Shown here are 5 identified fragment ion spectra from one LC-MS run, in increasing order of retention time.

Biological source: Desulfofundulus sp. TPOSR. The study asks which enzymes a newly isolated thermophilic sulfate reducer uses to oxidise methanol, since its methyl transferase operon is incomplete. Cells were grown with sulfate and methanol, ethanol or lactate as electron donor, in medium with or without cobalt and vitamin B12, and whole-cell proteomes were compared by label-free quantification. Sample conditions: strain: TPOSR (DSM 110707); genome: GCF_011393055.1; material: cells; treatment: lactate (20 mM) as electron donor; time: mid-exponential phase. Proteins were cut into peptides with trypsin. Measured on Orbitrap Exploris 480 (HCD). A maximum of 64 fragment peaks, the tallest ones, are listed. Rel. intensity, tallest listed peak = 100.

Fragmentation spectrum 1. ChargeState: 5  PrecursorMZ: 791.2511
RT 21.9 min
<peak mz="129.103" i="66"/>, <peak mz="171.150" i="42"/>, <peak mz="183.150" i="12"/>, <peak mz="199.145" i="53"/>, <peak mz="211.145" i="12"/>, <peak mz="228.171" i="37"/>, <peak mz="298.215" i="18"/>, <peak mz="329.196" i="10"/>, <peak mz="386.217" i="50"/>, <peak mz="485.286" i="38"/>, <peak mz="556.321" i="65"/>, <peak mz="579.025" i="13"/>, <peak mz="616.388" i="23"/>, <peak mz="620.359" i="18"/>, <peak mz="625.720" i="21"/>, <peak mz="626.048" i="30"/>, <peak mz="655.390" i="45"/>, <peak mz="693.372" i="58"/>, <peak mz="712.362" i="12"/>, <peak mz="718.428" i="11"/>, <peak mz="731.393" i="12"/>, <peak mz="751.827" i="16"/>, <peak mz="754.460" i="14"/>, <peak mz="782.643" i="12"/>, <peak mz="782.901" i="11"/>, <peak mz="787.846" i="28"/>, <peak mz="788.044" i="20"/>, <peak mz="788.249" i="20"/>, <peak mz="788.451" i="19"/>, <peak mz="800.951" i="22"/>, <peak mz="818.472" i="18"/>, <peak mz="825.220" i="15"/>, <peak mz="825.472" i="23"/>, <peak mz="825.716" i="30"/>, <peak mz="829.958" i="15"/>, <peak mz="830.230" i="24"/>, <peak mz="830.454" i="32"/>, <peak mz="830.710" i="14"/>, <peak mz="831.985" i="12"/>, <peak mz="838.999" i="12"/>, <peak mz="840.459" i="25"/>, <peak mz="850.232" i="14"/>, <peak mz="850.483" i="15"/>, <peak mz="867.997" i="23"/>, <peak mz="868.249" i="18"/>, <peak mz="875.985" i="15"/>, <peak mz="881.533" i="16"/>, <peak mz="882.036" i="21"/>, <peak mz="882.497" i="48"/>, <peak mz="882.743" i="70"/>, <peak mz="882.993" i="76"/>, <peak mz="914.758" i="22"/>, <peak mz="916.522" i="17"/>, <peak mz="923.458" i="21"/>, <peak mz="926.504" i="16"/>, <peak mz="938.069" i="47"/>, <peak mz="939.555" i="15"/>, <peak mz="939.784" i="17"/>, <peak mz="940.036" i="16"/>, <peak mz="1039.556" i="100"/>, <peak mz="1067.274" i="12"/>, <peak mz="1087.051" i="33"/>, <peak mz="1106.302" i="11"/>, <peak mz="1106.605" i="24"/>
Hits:
1. VVVKPLPSEEKTKGGIVLPETAKEKPQEGEVVAVGPGR - highly likely, 90%
Calculated mass: 3951.2045 Da; Precursor error: +3.7 ppm; Protein match: Co-chaperonin GroES (groES, A0A1M6E6F8)
Interpreted peaks:
<peak mz="129.103" i="66"/> (unknown), <peak mz="171.150" i="42"/> (a2), <peak mz="183.150" i="12"/> (internal-PL-28), <peak mz="199.145" i="53"/> (b2), <peak mz="211.145" i="12"/> (internal-PL), <peak mz="228.171" i="37"/> (internal-VK), <peak mz="298.215" i="18"/> (b3), <peak mz="329.196" i="10"/> (y3), <peak mz="386.217" i="50"/> (y4), <peak mz="485.286" i="38"/> (y5), <peak mz="556.321" i="65"/> (y6), <peak mz="579.025" i="13"/> (unknown), <peak mz="616.388" i="23"/> (unknown), <peak mz="620.359" i="18"/> (unknown), <peak mz="625.720" i="21"/> (b18^3), <peak mz="626.048" i="30"/> (unknown), <peak mz="655.390" i="45"/> (y7), <peak mz="693.372" i="58"/> (y20^3), <peak mz="712.362" i="12"/> (unknown), <peak mz="718.428" i="11"/> (b13^2), <peak mz="731.393" i="12"/> (unknown), <peak mz="751.827" i="16"/> (unknown), <peak mz="754.460" i="14"/> (y8), <peak mz="782.643" i="12"/> (unknown), <peak mz="782.901" i="11"/> (unknown), <peak mz="787.846" i="28"/> (p-17^5), <peak mz="788.044" i="20"/> (p-17^5 13C), <peak mz="788.249" i="20"/> (p-17^5 13C2), <peak mz="788.451" i="19"/> (p-17^5 13C3), <peak mz="800.951" i="22"/> (unknown), <peak mz="818.472" i="18"/> (unknown), <peak mz="825.220" i="15"/> (unknown), <peak mz="825.472" i="23"/> (unknown), <peak mz="825.716" i="30"/> (unknown), <peak mz="829.958" i="15"/> (unknown), <peak mz="830.230" i="24"/> (unknown), <peak mz="830.454" i="32"/> (unknown), <peak mz="830.710" i="14"/> (unknown), <peak mz="831.985" i="12"/> (b16^2), <peak mz="838.999" i="12"/> (unknown), <peak mz="840.459" i="25"/> (y16^2), <peak mz="850.232" i="14"/> (unknown), <peak mz="850.483" i="15"/> (unknown), <peak mz="867.997" i="23"/> (unknown), <peak mz="868.249" i="18"/> (unknown), <peak mz="875.985" i="15"/> (y17^2), <peak mz="881.533" i="16"/> (b17^2), <peak mz="882.036" i="21"/> (b17^2 13C), <peak mz="882.497" i="48"/> (y26^3), <peak mz="882.743" i="70"/> (unknown), <peak mz="882.993" i="76"/> (unknown), <peak mz="914.758" i="22"/> (unknown), <peak mz="916.522" i="17"/> (unknown), <peak mz="923.458" i="21"/> (unknown), <peak mz="926.504" i="16"/> (y18^2), <peak mz="938.069" i="47"/> (b18^2), <peak mz="939.555" i="15"/> (unknown), <peak mz="939.784" i="17"/> (unknown), <peak mz="940.036" i="16"/> (unknown), <peak mz="1039.556" i="100"/> (y20^2), <peak mz="1067.274" i="12"/> (unknown), <peak mz="1087.051" i="33"/> (unknown), <peak mz="1106.302" i="11"/> (unknown), <peak mz="1106.605" i="24"/> (unknown)

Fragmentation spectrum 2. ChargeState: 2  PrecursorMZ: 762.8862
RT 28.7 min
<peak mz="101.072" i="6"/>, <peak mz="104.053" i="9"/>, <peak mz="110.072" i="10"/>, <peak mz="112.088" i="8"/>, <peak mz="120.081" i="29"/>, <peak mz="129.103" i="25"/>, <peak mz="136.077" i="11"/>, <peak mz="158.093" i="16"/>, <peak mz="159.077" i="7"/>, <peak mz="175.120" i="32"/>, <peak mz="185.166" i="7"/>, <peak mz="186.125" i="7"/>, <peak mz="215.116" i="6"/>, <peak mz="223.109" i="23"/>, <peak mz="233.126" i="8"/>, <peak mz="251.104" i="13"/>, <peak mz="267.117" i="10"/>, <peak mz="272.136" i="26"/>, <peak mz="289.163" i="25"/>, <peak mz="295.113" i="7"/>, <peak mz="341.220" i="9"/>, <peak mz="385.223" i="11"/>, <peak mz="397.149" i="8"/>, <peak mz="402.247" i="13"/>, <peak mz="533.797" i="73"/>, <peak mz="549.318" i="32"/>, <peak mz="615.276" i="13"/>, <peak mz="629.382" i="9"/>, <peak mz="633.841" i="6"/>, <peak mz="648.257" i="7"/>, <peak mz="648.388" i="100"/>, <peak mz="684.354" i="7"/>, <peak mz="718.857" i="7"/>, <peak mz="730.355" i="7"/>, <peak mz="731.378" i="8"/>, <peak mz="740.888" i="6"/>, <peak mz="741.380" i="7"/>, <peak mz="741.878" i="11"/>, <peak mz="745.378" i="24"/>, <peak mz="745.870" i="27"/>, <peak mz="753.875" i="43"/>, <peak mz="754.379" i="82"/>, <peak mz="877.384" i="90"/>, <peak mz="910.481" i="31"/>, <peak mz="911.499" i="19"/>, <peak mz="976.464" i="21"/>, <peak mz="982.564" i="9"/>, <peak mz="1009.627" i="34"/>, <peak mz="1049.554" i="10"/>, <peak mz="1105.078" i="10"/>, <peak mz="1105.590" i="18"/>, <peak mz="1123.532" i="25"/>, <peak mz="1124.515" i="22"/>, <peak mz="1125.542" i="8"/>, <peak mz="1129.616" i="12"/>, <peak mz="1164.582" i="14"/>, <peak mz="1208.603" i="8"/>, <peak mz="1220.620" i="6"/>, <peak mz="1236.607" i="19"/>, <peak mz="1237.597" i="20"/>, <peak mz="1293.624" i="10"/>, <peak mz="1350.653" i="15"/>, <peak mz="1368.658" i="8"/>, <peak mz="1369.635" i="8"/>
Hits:
1. ASGQDRFDVFIGGR - almost certain, 99%
Calculated mass: 1523.7481 Da; Precursor error: +6.4 ppm; Protein match: Nitrite/Sulfite reductase ferredoxin-like half domain-containing protein (SAMN02745219_00171, A0A1M6AK02)
Interpreted peaks:
<peak mz="101.072" i="6"/> (Imm-Q), <peak mz="104.053" i="9"/> (unknown), <peak mz="110.072" i="10"/> (unknown), <peak mz="112.088" i="8"/> (Imm-R-17), <peak mz="120.081" i="29"/> (Imm-F), <peak mz="129.103" i="25"/> (unknown), <peak mz="136.077" i="11"/> (unknown), <peak mz="158.093" i="16"/> (y1-17), <peak mz="159.077" i="7"/> (b2), <peak mz="175.120" i="32"/> (y1), <peak mz="185.166" i="7"/> (unknown), <peak mz="186.125" i="7"/> (unknown), <peak mz="215.116" i="6"/> (y2-17), <peak mz="223.109" i="23"/> (unknown), <peak mz="233.126" i="8"/> (unknown), <peak mz="251.104" i="13"/> (unknown), <peak mz="267.117" i="10"/> (unknown), <peak mz="272.136" i="26"/> (y3-17), <peak mz="289.163" i="25"/> (y3), <peak mz="295.113" i="7"/> (unknown), <peak mz="341.220" i="9"/> (unknown), <peak mz="385.223" i="11"/> (y4-17), <peak mz="397.149" i="8"/> (unknown), <peak mz="402.247" i="13"/> (y4), <peak mz="533.797" i="73"/> (y9^2), <peak mz="549.318" i="32"/> (y5), <peak mz="615.276" i="13"/> (unknown), <peak mz="629.382" i="9"/> (unknown), <peak mz="633.841" i="6"/> (unknown), <peak mz="648.257" i="7"/> (unknown), <peak mz="648.388" i="100"/> (y6), <peak mz="684.354" i="7"/> (unknown), <peak mz="718.857" i="7"/> (y13-17^2), <peak mz="730.355" i="7"/> (unknown), <peak mz="731.378" i="8"/> (unknown), <peak mz="740.888" i="6"/> (unknown), <peak mz="741.380" i="7"/> (unknown), <peak mz="741.878" i="11"/> (unknown), <peak mz="745.378" i="24"/> (unknown), <peak mz="745.870" i="27"/> (unknown), <peak mz="753.875" i="43"/> (p-18^2), <peak mz="754.379" i="82"/> (p-17^2), <peak mz="877.384" i="90"/> (b8), <peak mz="910.481" i="31"/> (y8), <peak mz="911.499" i="19"/> (unknown), <peak mz="976.464" i="21"/> (b9), <peak mz="982.564" i="9"/> (unknown), <peak mz="1009.627" i="34"/> (unknown), <peak mz="1049.554" i="10"/> (y9-17), <peak mz="1105.078" i="10"/> (unknown), <peak mz="1105.590" i="18"/> (unknown), <peak mz="1123.532" i="25"/> (b10), <peak mz="1124.515" i="22"/> (unknown), <peak mz="1125.542" i="8"/> (unknown), <peak mz="1129.616" i="12"/> (unknown), <peak mz="1164.582" i="14"/> (y10-17), <peak mz="1208.603" i="8"/> (unknown), <peak mz="1220.620" i="6"/> (unknown), <peak mz="1236.607" i="19"/> (b11), <peak mz="1237.597" i="20"/> (unknown), <peak mz="1293.624" i="10"/> (b12), <peak mz="1350.653" i="15"/> (b13), <peak mz="1368.658" i="8"/> (unknown), <peak mz="1369.635" i="8"/> (unknown)

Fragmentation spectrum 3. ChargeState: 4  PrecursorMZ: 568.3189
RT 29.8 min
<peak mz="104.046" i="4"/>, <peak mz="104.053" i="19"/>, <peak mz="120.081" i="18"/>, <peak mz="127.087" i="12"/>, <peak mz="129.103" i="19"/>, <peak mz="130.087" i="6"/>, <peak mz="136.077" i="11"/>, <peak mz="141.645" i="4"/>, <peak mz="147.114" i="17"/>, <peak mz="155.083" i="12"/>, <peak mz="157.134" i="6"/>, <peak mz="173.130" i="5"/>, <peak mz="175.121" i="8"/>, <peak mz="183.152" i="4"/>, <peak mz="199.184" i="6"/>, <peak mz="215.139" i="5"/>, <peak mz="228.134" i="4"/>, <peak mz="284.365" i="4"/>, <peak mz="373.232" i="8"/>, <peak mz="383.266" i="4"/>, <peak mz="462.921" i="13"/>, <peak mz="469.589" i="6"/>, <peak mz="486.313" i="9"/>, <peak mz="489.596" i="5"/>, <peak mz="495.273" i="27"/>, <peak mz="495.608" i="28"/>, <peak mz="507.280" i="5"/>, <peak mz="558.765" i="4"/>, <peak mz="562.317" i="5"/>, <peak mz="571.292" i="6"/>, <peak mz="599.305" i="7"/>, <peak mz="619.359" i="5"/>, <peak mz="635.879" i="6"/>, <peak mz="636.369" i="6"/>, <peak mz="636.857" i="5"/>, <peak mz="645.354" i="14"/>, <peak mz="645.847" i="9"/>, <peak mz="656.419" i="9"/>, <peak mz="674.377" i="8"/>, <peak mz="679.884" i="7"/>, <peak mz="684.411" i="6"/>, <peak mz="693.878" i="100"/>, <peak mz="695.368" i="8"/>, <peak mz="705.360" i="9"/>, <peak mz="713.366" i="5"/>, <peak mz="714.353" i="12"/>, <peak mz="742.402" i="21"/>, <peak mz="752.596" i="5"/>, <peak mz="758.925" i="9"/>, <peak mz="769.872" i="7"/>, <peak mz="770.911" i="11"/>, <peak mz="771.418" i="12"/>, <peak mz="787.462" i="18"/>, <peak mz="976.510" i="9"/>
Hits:
1. MKLLIMGPPGAGKGTQAEMLVK - highly likely, 90%
Calculated mass: 2269.2360 Da; Precursor error: +4.6 ppm
Interpreted peaks:
<peak mz="104.046" i="4"/> (unknown), <peak mz="104.053" i="19"/> (Imm-M), <peak mz="120.081" i="18"/> (unknown), <peak mz="127.087" i="12"/> (internal-GP-28), <peak mz="129.103" i="19"/> (y1-18), <peak mz="130.087" i="6"/> (y1-17), <peak mz="136.077" i="11"/> (unknown), <peak mz="141.645" i="4"/> (unknown), <peak mz="147.114" i="17"/> (y1), <peak mz="155.083" i="12"/> (internal-GP), <peak mz="157.134" i="6"/> (unknown), <peak mz="173.130" i="5"/> (unknown), <peak mz="175.121" i="8"/> (unknown), <peak mz="183.152" i="4"/> (unknown), <peak mz="199.184" i="6"/> (unknown), <peak mz="215.139" i="5"/> (unknown), <peak mz="228.134" i="4"/> (unknown), <peak mz="284.365" i="4"/> (unknown), <peak mz="373.232" i="8"/> (b3), <peak mz="383.266" i="4"/> (unknown), <peak mz="462.921" i="13"/> (y14^3), <peak mz="469.589" i="6"/> (unknown), <peak mz="486.313" i="9"/> (b4), <peak mz="489.596" i="5"/> (unknown), <peak mz="495.273" i="27"/> (y15^3), <peak mz="495.608" i="28"/> (y15^3 13C), <peak mz="507.280" i="5"/> (unknown), <peak mz="558.765" i="4"/> (unknown), <peak mz="562.317" i="5"/> (unknown), <peak mz="571.292" i="6"/> (unknown), <peak mz="599.305" i="7"/> (unknown), <peak mz="619.359" i="5"/> (y5), <peak mz="635.879" i="6"/> (unknown), <peak mz="636.369" i="6"/> (unknown), <peak mz="636.857" i="5"/> (unknown), <peak mz="645.354" i="14"/> (y13^2), <peak mz="645.847" i="9"/> (unknown), <peak mz="656.419" i="9"/> (unknown), <peak mz="674.377" i="8"/> (unknown), <peak mz="679.884" i="7"/> (unknown), <peak mz="684.411" i="6"/> (unknown), <peak mz="693.878" i="100"/> (y14^2), <peak mz="695.368" i="8"/> (unknown), <peak mz="705.360" i="9"/> (unknown), <peak mz="713.366" i="5"/> (unknown), <peak mz="714.353" i="12"/> (unknown), <peak mz="742.402" i="21"/> (y15^2), <peak mz="752.596" i="5"/> (unknown), <peak mz="758.925" i="9"/> (unknown), <peak mz="769.872" i="7"/> (unknown), <peak mz="770.911" i="11"/> (y16^2), <peak mz="771.418" i="12"/> (y16^2 13C), <peak mz="787.462" i="18"/> (b7), <peak mz="976.510" i="9"/> (y9)

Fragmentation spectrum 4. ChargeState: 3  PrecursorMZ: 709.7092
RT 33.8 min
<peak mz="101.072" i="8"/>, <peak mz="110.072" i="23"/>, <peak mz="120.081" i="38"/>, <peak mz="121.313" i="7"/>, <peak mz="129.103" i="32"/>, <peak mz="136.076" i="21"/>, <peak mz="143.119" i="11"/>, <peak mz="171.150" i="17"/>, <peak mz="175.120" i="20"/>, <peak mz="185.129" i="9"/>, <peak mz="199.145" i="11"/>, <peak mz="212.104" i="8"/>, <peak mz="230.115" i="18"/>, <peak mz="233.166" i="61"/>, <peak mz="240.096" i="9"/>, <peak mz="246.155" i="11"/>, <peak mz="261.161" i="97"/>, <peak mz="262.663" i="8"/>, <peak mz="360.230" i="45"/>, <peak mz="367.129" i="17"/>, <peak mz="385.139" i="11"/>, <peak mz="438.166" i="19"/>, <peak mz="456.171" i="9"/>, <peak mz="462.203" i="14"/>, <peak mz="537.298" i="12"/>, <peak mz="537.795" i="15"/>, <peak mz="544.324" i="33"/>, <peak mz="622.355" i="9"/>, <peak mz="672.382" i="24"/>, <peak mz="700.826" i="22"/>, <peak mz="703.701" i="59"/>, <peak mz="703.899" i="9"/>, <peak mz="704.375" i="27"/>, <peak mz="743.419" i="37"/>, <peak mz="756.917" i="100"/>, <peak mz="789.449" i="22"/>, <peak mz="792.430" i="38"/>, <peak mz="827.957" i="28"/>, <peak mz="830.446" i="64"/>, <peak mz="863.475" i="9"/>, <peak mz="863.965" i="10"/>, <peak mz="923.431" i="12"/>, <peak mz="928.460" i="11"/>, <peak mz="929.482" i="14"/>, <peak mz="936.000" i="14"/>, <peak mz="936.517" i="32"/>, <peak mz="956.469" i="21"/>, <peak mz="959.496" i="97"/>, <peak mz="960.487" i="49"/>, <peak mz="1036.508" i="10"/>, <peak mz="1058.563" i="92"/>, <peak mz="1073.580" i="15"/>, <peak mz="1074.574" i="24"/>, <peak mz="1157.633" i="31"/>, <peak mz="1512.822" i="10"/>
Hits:
1. QEGSAAAPTAGLHFTTELLGR - highly likely, 90%
Calculated mass: 2126.0756 Da; Precursor error: +14.2 ppm; Protein match: S-adenosylmethionine:tRNA ribosyltransferase-isomerase (queA, A0A1M6H7H7)
Interpreted peaks:
<peak mz="101.072" i="8"/> (a1), <peak mz="110.072" i="23"/> (Imm-H), <peak mz="120.081" i="38"/> (Imm-F), <peak mz="121.313" i="7"/> (unknown), <peak mz="129.103" i="32"/> (unknown), <peak mz="136.076" i="21"/> (unknown), <peak mz="143.119" i="11"/> (unknown), <peak mz="171.150" i="17"/> (unknown), <peak mz="175.120" i="20"/> (y1), <peak mz="185.129" i="9"/> (unknown), <peak mz="199.145" i="11"/> (unknown), <peak mz="212.104" i="8"/> (unknown), <peak mz="230.115" i="18"/> (a2), <peak mz="233.166" i="61"/> (unknown), <peak mz="240.096" i="9"/> (b2-18), <peak mz="246.155" i="11"/> (unknown), <peak mz="261.161" i="97"/> (unknown), <peak mz="262.663" i="8"/> (unknown), <peak mz="360.230" i="45"/> (unknown), <peak mz="367.129" i="17"/> (unknown), <peak mz="385.139" i="11"/> (b4-17), <peak mz="438.166" i="19"/> (unknown), <peak mz="456.171" i="9"/> (b5-17), <peak mz="462.203" i="14"/> (unknown), <peak mz="537.298" i="12"/> (y9^2), <peak mz="537.795" i="15"/> (y9^2 13C), <peak mz="544.324" i="33"/> (unknown), <peak mz="622.355" i="9"/> (y11^2), <peak mz="672.382" i="24"/> (unknown), <peak mz="700.826" i="22"/> (unknown), <peak mz="703.701" i="59"/> (p-18^3), <peak mz="703.899" i="9"/> (unknown), <peak mz="704.375" i="27"/> (unknown), <peak mz="743.419" i="37"/> (unknown), <peak mz="756.917" i="100"/> (y14^2), <peak mz="789.449" i="22"/> (y7), <peak mz="792.430" i="38"/> (y15^2), <peak mz="827.957" i="28"/> (y16^2), <peak mz="830.446" i="64"/> (unknown), <peak mz="863.475" i="9"/> (y17^2), <peak mz="863.965" i="10"/> (unknown), <peak mz="923.431" i="12"/> (b11-18), <peak mz="928.460" i="11"/> (unknown), <peak mz="929.482" i="14"/> (unknown), <peak mz="936.000" i="14"/> (unknown), <peak mz="936.517" i="32"/> (y8), <peak mz="956.469" i="21"/> (unknown), <peak mz="959.496" i="97"/> (unknown), <peak mz="960.487" i="49"/> (unknown), <peak mz="1036.508" i="10"/> (b12-18), <peak mz="1058.563" i="92"/> (unknown), <peak mz="1073.580" i="15"/> (y9), <peak mz="1074.574" i="24"/> (unknown), <peak mz="1157.633" i="31"/> (unknown), <peak mz="1512.822" i="10"/> (y14)

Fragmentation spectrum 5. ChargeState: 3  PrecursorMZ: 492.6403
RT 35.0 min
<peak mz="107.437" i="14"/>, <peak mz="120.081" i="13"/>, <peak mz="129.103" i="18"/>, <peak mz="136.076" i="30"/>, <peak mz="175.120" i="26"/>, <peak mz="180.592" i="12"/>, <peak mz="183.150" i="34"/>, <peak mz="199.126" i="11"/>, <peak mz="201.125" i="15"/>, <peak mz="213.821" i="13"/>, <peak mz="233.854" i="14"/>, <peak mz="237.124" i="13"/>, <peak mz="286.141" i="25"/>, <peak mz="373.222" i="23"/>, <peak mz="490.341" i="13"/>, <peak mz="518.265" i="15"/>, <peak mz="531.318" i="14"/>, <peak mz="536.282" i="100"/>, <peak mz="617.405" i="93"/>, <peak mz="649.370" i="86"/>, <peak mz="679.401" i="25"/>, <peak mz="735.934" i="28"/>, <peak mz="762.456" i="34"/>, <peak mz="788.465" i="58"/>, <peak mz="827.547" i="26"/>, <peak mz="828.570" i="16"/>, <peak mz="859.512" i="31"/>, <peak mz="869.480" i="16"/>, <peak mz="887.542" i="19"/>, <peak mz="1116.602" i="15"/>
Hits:
1. KIYLVPLIYTPR - almost certain, 99%
Calculated mass: 1474.8912 Da; Precursor error: +5.3 ppm; Protein match: Uncharacterized protein (SAMN02745219_03264, A0A1M6LX63)
Interpreted peaks:
<peak mz="107.437" i="14"/> (unknown), <peak mz="120.081" i="13"/> (unknown), <peak mz="129.103" i="18"/> (unknown), <peak mz="136.076" i="30"/> (Imm-Y), <peak mz="175.120" i="26"/> (y1), <peak mz="180.592" i="12"/> (unknown), <peak mz="183.150" i="34"/> (unknown), <peak mz="199.126" i="11"/> (unknown), <peak mz="201.125" i="15"/> (unknown), <peak mz="213.821" i="13"/> (unknown), <peak mz="233.854" i="14"/> (unknown), <peak mz="237.124" i="13"/> (unknown), <peak mz="286.141" i="25"/> (unknown), <peak mz="373.222" i="23"/> (y3), <peak mz="490.341" i="13"/> (unknown), <peak mz="518.265" i="15"/> (unknown), <peak mz="531.318" i="14"/> (unknown), <peak mz="536.282" i="100"/> (y4), <peak mz="617.405" i="93"/> (b5), <peak mz="649.370" i="86"/> (y5), <peak mz="679.401" i="25"/> (unknown), <peak mz="735.934" i="28"/> (unknown), <peak mz="762.456" i="34"/> (y6), <peak mz="788.465" i="58"/> (unknown), <peak mz="827.547" i="26"/> (b7), <peak mz="828.570" i="16"/> (unknown), <peak mz="859.512" i="31"/> (y7), <peak mz="869.480" i="16"/> (unknown), <peak mz="887.542" i="19"/> (unknown), <peak mz="1116.602" i="15"/> (unknown)